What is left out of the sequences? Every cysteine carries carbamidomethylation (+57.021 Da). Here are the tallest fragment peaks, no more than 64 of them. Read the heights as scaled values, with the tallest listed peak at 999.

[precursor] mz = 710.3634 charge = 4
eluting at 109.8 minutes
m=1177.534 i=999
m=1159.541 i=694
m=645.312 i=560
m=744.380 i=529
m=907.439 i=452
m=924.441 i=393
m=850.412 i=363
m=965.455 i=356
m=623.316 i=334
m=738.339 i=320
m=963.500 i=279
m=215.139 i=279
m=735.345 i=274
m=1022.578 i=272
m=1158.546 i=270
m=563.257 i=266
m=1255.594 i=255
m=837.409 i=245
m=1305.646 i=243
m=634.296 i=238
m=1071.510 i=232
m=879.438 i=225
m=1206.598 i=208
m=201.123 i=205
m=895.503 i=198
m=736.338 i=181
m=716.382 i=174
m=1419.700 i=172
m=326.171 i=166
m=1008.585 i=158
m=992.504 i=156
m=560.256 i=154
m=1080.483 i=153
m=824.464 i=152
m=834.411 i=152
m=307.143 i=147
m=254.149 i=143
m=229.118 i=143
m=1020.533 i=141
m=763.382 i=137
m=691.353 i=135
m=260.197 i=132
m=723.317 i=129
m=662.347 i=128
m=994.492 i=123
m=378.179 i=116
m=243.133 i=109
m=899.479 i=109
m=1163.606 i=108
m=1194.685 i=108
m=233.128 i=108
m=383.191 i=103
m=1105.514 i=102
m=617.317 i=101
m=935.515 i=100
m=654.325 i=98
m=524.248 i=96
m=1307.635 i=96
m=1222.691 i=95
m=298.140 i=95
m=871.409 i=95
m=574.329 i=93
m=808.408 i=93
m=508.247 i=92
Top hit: ALADHHVYLEGTLLKPN(deam)MVTAGQACK
P(correct): 0.98
Other contenders: n/a
Elemental formula: C124H200N34O38S2
Theoretical neutral mass: 2837.4204 Da
Share of listed intensity explained: 51%
Bonds covered: 17 of 25
Protein: Fructose-bisphosphate aldolase (P53442)
Organism: Schistosoma mansoni
Residues the ladder does not order: A1-H5, E10-G11, G22-Q23, C25-K26
Annotated peaks:
ion	m/z
int(VT)	201.12
int(TL)	215.14
int(LE)	243.13
y(2)+	307.14
y(3)+	378.18
b(5)+	508.25
y(5)+	563.26
a(6)+	617.32
y(6)+	634.30
b(6)+	645.31
b(12)++	654.33
a(7)+	716.38
y(7)+	735.35
b(7)+	744.38
y(15)-NH3++	808.41
y(8)+	834.41
b(8)+	907.44
y(9)+	965.46
b(18)-NH3++	994.49
b(9)+	1020.53
y(10)+	1080.48
y(11)-H2O+	1159.54
y(11)+	1177.53
b(11)+	1206.60
y(12)+	1305.65
b(12)+	1307.64

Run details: organism=Schistosoma mansoni. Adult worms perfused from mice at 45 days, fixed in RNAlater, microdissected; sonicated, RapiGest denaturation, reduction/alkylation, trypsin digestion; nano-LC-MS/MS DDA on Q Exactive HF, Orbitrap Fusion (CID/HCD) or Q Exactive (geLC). Recorded for this sample: material: male posterior third (back end); time: adult, 45 days after mouse infection; sex: male. Proteins were subjected to digestion with trypsin.